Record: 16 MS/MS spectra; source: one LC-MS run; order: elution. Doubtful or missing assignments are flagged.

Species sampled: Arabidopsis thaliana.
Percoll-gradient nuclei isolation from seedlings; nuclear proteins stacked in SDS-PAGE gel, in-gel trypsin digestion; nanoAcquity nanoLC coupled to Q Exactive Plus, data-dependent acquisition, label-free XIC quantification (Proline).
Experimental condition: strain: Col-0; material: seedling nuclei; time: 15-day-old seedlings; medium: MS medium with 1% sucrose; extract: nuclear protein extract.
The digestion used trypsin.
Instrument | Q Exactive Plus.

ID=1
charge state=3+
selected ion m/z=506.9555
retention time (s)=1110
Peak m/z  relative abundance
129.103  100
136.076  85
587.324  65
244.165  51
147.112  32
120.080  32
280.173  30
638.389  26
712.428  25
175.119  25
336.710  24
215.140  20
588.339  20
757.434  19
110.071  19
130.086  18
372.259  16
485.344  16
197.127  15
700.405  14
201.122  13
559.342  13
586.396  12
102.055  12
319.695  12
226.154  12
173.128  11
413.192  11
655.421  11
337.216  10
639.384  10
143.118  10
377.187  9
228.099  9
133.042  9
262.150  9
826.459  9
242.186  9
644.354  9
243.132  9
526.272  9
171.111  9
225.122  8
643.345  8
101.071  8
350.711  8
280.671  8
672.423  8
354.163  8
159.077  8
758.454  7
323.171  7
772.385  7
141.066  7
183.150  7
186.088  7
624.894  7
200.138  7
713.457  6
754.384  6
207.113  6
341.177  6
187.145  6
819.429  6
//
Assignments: nothing assigned
Best match: none found
Measured neutral mass: 1517.845 Da

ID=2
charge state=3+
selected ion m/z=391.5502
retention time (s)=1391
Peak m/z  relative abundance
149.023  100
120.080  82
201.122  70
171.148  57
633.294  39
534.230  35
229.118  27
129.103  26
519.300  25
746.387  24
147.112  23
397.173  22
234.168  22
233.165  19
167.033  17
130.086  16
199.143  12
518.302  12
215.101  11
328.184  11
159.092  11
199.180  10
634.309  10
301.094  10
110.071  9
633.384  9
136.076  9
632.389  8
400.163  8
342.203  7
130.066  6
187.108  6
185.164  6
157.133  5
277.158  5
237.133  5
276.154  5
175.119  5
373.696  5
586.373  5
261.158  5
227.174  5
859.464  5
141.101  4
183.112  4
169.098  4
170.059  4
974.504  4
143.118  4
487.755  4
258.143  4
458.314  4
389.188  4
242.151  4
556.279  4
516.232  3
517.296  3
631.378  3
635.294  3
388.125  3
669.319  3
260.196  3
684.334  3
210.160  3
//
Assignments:
171.15,a2
633.29,y5
534.23,y4
129.10,y1-18
746.39,y6
147.11,y1
397.17,y3
130.09,y1-17
199.14,b2
328.18,internal VDL
110.07,imm H
400.16,internal VHM(diox)
342.20,internal DLI
373.70,y6^2
859.46,y7
974.50,y8
487.76,y8^2
388.13,internal HM(diox)S
Best match: VVDLIVHM(diox)SK - 0.85 / another sequence or form - 0.15
Measured neutral mass: 1171.629 Da

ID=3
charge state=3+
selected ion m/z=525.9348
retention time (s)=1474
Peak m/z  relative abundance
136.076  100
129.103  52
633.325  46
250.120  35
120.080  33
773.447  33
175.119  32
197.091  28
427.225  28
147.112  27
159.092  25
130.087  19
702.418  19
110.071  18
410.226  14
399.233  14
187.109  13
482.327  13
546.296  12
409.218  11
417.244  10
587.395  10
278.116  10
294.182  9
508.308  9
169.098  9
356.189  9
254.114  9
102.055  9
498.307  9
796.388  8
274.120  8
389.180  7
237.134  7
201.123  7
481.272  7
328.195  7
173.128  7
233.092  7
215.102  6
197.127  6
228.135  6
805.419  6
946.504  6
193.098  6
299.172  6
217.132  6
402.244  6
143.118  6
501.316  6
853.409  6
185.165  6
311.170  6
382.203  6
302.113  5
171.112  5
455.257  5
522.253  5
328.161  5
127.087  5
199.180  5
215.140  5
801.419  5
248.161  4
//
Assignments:
129.10,y1-18
120.08,imm F
197.09,b2-18
147.11,y1
159.09,imm W
130.09,y1-17
110.07,imm H
187.11,a2
409.22,y7^2
294.18,y2
102.06,imm E
215.10,b2
197.13,y3^2
Best match: VDWKETSEAHVFK - 0.40 / another sequence or form - 0.60
Measured neutral mass: 1574.783 Da

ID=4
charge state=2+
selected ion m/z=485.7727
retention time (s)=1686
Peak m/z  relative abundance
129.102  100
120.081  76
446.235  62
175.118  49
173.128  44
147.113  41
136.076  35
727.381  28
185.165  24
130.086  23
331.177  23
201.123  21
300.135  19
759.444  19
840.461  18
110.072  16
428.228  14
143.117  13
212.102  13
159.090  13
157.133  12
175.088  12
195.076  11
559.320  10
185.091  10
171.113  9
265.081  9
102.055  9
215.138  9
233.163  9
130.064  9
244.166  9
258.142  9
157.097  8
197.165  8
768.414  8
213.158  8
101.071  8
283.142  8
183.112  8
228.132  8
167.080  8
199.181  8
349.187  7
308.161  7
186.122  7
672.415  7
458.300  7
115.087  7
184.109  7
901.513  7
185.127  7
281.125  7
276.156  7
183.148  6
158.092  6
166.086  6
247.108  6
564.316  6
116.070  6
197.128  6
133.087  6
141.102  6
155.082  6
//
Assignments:
129.10,y1-18
446.24,y3
147.11,y1
130.09,y1-17
331.18,y2-18
759.44,y6
428.23,y3-18
212.10,b2
159.09,imm W
195.08,b2-17
559.32,y4
349.19,y2
672.42,y5
184.11,a2
281.13,b3-18
Best match: NPSLLPW(ox)K - 0.75 / another sequence or form - 0.25
Measured neutral mass: 969.531 Da

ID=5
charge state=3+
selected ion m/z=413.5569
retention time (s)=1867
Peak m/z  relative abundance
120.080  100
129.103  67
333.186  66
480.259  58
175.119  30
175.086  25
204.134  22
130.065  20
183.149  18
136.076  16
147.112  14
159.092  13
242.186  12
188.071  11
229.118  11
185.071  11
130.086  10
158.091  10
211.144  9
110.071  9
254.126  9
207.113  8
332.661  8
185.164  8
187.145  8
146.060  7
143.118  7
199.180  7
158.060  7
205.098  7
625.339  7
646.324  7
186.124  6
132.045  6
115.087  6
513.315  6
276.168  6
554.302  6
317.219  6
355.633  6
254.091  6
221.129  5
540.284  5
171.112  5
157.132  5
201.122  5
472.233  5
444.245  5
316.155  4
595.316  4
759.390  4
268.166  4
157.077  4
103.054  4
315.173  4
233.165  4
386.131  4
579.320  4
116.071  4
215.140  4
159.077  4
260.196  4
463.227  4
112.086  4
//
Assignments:
120.08,imm F
333.19,y3
480.26,y4
175.12,y1
159.09,imm W
242.19,b2
229.12,internal ID
158.09,y1-17
332.66,y5-18^2
205.10,internal FG
276.17,y2
201.12,internal ID-28
444.25,internal KIDS
759.39,b6
315.17,y3-18
159.08,internal GT
463.23,y4-17
112.09,imm R-17
Best match: LKIDSW(ox)FGTR - 0.65 / another sequence or form - 0.35
Measured neutral mass: 1237.649 Da

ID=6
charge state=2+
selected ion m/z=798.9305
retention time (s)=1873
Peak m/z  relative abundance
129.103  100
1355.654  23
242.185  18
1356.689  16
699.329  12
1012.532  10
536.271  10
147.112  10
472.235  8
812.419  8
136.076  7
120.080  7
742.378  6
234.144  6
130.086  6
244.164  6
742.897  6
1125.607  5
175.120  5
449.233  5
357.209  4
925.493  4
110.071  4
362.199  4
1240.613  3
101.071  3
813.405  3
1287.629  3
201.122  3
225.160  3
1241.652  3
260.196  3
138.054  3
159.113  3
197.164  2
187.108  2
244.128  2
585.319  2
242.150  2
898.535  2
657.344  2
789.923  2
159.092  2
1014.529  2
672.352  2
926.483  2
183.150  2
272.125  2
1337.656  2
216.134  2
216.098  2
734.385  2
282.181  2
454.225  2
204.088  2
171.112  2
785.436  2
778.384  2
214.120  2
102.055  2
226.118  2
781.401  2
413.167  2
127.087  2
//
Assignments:
129.10,y1-18
1355.65,y13
242.19,b2
699.33,y7
1012.53,y10
536.27,y6
147.11,y1
472.24,b4
812.42,y8
136.08,imm Y
742.38,y14^2
234.14,y2
130.09,y1-17
1125.61,y11
449.23,y5
357.21,b3
925.49,y9
362.20,y4
1240.61,y12
201.12,internal IS
225.16,b2-17
244.13,internal KN(deam)
585.32,b5
898.54,b8
789.92,parent-18^2
672.35,b6
1337.66,y13-18
216.13,y2-18
216.10,internal SGA
454.23,b4-18
785.44,b7
Best match: LKN(deam)DISLLYSSGASK - 0.99
Measured neutral mass: 1595.846 Da

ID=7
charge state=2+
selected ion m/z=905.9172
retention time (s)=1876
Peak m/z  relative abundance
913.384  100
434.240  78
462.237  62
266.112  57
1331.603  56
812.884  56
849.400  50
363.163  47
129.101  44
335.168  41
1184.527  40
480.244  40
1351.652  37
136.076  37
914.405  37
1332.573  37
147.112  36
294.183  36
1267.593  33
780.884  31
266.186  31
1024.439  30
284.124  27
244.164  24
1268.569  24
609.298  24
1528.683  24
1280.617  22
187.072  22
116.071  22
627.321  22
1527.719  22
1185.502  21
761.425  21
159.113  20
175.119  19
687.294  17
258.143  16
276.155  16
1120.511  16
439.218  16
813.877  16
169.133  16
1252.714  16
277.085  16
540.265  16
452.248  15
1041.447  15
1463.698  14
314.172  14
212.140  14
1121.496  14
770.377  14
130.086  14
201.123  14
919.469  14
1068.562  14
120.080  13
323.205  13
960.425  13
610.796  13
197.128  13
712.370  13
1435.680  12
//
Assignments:
913.38,y7
462.24,b5-18
266.11,b3-18
1331.60,y10
812.88,y13^2
849.40,y7-64
363.16,b4-18
129.10,y1-18
1184.53,y9
480.24,b5
136.08,imm Y
147.11,y1
294.18,internal PPV
780.88,y13-64^2
1024.44,y8-17
284.12,b3
609.30,b6-18
187.07,b2
627.32,b6
1527.72,y12
687.29,y5
258.14,y2-18
276.16,y2
1120.51,y9-64
439.22,y3
169.13,internal PV-28
277.09,internal EM(ox)
540.27,y4
452.25,a5
1041.45,y8
1463.70,y12-64
770.38,b7
130.09,y1-17
120.08,imm F
197.13,internal PV
712.37,internal PPVFE(me)Q
Best match: EGPPVFE(me)QPEM(ox)TYEK - 0.90
Measured neutral mass: 1809.820 Da

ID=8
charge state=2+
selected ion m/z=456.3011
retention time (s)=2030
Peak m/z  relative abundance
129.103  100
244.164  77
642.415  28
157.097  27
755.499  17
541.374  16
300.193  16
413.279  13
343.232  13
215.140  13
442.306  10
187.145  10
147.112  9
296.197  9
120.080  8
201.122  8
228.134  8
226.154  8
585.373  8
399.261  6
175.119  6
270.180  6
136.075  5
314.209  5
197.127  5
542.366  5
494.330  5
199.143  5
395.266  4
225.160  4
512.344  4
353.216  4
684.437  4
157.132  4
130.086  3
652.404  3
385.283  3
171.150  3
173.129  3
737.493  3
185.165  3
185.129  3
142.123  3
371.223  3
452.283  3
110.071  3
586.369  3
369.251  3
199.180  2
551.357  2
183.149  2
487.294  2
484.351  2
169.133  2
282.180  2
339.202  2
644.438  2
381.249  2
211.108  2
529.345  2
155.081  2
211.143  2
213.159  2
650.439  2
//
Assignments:
129.10,a2
244.16,y2
642.42,y6
157.10,b2
755.50,y7
541.37,y5
343.23,y3
215.14,internal LT
187.15,internal LT-28
147.11,y1
296.20,internal VVP
201.12,internal TV
226.15,y2-18
399.26,internal TVVV
270.18,b3
314.21,internal VLT
197.13,internal VP
199.14,internal VV
395.27,internal VVVP
353.22,b4-18
130.09,y1-17
171.15,internal VV-28
173.13,internal TV-28
737.49,y7-18
185.17,internal VL-28
371.22,b4
452.28,b5-18
369.25,y7-18^2
551.36,b6-18
169.13,internal VP-28
213.16,internal VL
Best match: GVLTVVVPK - 0.99
Measured neutral mass: 910.588 Da

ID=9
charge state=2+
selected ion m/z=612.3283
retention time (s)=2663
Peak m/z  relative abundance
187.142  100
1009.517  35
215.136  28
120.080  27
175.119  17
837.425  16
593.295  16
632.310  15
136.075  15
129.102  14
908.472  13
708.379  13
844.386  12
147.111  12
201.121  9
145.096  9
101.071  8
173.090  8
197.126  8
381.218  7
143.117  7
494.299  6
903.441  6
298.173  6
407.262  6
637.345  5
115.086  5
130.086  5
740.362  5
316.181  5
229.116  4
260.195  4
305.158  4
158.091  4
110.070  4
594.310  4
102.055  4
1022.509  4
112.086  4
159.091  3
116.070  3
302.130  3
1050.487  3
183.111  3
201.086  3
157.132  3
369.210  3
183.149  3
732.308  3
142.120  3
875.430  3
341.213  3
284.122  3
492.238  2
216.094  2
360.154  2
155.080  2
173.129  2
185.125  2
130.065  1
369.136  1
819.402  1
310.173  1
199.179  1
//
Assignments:
187.14,a2
1009.52,y9
215.14,b2
120.08,imm F
837.43,y7
129.10,y1-18
908.47,y8
708.38,y6
147.11,y1
145.10,internal TA-28
173.09,internal TA
197.13,b2-18
494.30,y4
298.17,b3-18
407.26,y3
637.35,y5
130.09,y1-17
316.18,b3
260.20,y2
102.06,imm E
302.13,internal TAE
201.09,internal AE
369.21,b4-18
284.12,internal TAE-18
155.08,internal TA-18
819.40,y7-18
310.17,y5-18^2
Best match: TLTAEAE(me)SFLK - 0.90
Measured neutral mass: 1222.642 Da

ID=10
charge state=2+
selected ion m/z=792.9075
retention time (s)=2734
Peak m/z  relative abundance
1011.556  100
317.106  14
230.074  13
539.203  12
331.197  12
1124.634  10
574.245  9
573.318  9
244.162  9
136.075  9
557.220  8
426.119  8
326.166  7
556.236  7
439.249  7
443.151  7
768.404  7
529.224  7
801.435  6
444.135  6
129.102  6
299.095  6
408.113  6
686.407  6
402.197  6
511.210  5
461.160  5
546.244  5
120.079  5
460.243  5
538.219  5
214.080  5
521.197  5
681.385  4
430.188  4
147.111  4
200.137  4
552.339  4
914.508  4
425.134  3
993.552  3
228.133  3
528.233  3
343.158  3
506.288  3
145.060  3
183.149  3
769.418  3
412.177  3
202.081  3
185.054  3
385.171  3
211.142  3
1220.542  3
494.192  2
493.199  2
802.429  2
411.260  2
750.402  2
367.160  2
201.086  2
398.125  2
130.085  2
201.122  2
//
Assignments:
1011.56,y9
317.11,internal SN(deam)N
230.07,internal N(deam)N
331.20,y3
1124.63,y10
574.25,b6
573.32,y5
244.16,y2
557.22,b6-17
326.17,internal PID
556.24,b6-18
439.25,internal IPID
443.15,b5-18
801.44,y7
444.14,b5-17
129.10,y1-18
299.10,internal SN(deam)N-18
686.41,y6
461.16,b5
546.24,a6
460.24,y4
214.08,b3-18
430.19,internal SN(deam)NI
147.11,y1
200.14,internal NI-28
552.34,internal PIDIL
914.51,y8
993.55,y9-18
228.13,internal NI
343.16,internal N(deam)NI
506.29,y9^2
145.06,b2
183.15,internal IP-28
202.08,internal N(deam)N-28
211.14,internal IP
130.09,y1-17
Best match: GSSN(deam)NIPIDILESPK - 0.60 / GSSNN(deam)IPIDILESPK - 0.35
Measured neutral mass: 1583.800 Da

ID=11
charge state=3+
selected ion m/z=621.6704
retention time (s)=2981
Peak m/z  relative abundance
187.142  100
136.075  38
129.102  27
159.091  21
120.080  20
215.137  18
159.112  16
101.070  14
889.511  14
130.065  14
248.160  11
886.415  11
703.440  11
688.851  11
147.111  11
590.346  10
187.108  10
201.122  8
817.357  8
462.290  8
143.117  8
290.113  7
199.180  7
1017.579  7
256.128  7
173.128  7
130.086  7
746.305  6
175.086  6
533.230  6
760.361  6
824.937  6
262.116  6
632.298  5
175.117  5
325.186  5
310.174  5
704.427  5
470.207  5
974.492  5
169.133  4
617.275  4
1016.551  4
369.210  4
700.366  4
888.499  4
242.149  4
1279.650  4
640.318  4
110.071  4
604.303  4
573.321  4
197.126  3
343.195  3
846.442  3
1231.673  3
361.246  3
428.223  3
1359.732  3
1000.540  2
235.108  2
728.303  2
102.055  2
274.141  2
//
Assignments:
187.14,a2
129.10,y1-18
159.09,imm W
215.14,b2
101.07,imm Q
889.51,y7
248.16,y2
703.44,y6
147.11,y1
590.35,y5
201.12,internal LS
462.29,y4
290.11,internal SW(ox)
1017.58,y8
173.13,internal LS-28
130.09,y1-17
824.94,y13^2
262.12,internal SW(ox)-28
974.49,b8
242.15,internal LQ
573.32,y5-17
197.13,b2-18
343.20,internal KDV
846.44,b7
1231.67,y10
361.25,y3
1000.54,y8-17
Best match: TLSW(ox)KDVQWLQTITK - 0.70 / another sequence or form - 0.30
Measured neutral mass: 1861.989 Da

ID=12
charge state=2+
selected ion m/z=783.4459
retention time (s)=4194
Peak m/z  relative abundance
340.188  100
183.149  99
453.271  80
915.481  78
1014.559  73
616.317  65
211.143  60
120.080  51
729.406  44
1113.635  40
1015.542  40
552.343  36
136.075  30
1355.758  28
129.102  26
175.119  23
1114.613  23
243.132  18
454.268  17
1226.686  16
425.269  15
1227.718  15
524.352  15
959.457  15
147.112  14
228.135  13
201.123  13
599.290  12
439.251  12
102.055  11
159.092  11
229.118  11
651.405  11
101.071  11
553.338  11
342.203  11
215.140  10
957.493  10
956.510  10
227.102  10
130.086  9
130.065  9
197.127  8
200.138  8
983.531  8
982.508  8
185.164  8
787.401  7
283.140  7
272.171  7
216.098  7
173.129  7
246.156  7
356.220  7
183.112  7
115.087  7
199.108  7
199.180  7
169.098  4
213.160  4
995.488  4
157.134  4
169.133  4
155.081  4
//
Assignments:
340.19,b3
183.15,a2
453.27,b4
915.48,y7
1014.56,y8
616.32,y5
211.14,b2
729.41,y6
1113.64,y9
552.34,b5
1355.76,y11
175.12,y1
243.13,internal IE
1226.69,y10
599.29,y5-17
102.06,imm E
159.09,imm W
651.41,b6
342.20,internal ELV
215.14,internal IE-28
185.16,internal LV-28
356.22,internal IEL
169.10,internal PA
213.16,internal LV
Best match: PIELVVWLPALC(cam)R - 0.99
Measured neutral mass: 1564.877 Da

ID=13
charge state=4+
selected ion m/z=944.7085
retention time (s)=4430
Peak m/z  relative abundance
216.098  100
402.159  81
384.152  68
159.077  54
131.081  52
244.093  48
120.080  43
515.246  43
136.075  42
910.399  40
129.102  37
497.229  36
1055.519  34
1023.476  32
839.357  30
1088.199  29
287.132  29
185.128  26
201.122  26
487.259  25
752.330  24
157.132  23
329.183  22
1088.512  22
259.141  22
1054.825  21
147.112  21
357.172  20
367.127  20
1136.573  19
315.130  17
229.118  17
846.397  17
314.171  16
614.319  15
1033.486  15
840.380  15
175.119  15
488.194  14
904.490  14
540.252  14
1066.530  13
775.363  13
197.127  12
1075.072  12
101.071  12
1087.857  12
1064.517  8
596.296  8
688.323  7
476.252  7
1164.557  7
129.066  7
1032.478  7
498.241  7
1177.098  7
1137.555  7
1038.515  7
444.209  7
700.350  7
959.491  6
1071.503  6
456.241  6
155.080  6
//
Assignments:
216.10,b3
402.16,b5
384.15,b5-18
159.08,b2
131.08,a2
244.09,internal GAD
120.08,imm F
515.25,b6
910.40,y8
129.10,y1-18
497.23,b6-18
1023.48,y9
839.36,y7
1088.20,y29^3 isotope
287.13,b4
185.13,internal IA
201.12,internal DI-28
752.33,y6
157.13,internal IA-28
259.14,a4
1054.83,y28^3
147.11,y1
1136.57,y10
315.13,internal AGAD
229.12,internal DI
614.32,b7
540.25,y4
101.07,imm Q
1087.86,y29^3
596.30,b7-18
129.07,internal AG
1032.48,y18^2
Best match: SAGADIVGSDDLIEQIKGGFM(ox)EFDKLIASPDMM(diox)VK - 0.20 / SAGADIVGSDDLIEQIKGGFM(ox)EFDKLIASPDM(diox)MVK - 0.15 / another sequence or form - 0.65
Measured neutral mass: 3774.805 Da

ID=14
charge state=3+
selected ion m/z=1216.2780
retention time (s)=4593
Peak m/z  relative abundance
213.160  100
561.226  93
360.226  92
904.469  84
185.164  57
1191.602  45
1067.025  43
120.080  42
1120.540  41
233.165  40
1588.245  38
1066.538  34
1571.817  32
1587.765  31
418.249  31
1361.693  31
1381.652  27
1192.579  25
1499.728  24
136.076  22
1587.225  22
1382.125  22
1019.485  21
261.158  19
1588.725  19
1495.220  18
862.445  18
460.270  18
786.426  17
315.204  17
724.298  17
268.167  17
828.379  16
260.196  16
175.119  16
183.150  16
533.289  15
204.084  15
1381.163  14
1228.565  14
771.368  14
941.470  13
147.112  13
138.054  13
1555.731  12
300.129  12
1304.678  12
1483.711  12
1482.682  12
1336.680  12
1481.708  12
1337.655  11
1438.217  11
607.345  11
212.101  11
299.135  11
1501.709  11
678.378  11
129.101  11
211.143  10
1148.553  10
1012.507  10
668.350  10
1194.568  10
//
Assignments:
213.16,b2
360.23,b3
185.16,a2
120.08,imm F
1587.77,y27^2
418.25,y3
1381.65,y23^2
136.08,imm Y
1495.22,y25^2
862.45,y7
175.12,y1
533.29,y4
300.13,internal GQN
1438.22,y24^2
Best match: VIFIGQNIDEEFSN(deam)QILATM(ox)LYLDTLDDSRR - 0.35 / VIFIGQN(deam)IDEEFSNQILATM(ox)LYLDTLDDSRR - 0.25 / VIFIGQNIDEEFSNQILATM(ox)LYLDTLDDSRR via the M+1 peak - 0.15 / VIFIGQNIDEEFSNQ(deam)ILATM(ox)LYLDTLDDSRR - 0.10
Measured neutral mass: 3645.812 Da

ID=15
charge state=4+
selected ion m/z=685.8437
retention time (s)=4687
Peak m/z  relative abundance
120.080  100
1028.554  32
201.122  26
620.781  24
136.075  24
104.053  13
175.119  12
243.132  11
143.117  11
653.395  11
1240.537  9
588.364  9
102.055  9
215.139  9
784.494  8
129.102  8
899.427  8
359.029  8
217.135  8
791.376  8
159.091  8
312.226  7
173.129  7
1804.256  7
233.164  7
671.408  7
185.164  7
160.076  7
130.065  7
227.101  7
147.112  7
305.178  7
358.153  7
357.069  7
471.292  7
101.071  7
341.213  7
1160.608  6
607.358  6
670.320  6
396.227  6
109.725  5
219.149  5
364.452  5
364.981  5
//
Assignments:
120.08,imm F
1028.55,b9
201.12,internal IS
620.78,y10^2
104.05,imm M
175.12,y1
243.13,internal LE
653.40,b6-18
1240.54,y10
102.06,imm E
215.14,internal LE-28
784.49,b7
899.43,y7
217.14,a2
791.38,y13^2
173.13,internal IS-28
671.41,b6
227.10,internal PE
471.29,b4
670.32,y11^2
Best match: FPIISILEDMLEVPEDHN(deam)NEKTR - 0.45 / FPIISILEDMLEVPEDHNN(deam)EKTR - 0.40 / another sequence or form - 0.15
Measured neutral mass: 2739.346 Da

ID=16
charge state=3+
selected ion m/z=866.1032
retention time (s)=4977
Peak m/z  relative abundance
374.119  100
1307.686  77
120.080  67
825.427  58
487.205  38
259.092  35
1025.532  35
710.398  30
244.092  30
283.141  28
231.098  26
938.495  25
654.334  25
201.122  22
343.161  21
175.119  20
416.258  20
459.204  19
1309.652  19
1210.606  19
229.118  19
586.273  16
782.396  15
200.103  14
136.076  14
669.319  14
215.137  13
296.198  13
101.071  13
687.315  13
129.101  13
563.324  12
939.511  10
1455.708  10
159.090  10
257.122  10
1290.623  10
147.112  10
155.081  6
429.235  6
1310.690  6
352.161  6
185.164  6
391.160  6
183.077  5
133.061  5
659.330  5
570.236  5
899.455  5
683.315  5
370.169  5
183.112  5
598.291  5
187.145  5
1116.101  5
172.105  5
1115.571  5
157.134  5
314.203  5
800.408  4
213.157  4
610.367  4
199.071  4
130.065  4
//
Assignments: nothing assigned
Best match: unidentified
Measured neutral mass: 2595.288 Da